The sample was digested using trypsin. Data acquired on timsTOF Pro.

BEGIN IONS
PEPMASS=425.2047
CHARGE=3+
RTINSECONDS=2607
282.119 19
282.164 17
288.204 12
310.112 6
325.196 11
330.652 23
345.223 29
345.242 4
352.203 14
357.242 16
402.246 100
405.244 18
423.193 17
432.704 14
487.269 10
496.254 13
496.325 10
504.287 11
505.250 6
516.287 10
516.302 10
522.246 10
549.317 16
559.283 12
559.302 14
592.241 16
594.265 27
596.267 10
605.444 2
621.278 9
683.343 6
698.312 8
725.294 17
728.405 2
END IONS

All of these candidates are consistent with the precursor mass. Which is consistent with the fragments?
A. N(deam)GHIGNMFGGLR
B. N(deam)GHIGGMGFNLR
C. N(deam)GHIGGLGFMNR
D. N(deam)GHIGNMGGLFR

Candidate A: N(deam)GHIGNMFGGLR.

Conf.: 95%
Peak labels:
282.119: a3
288.204: y2
310.112: b3
345.223: y3
402.246: y4
423.193: b4
549.317: y5
594.265: b6
725.294: b7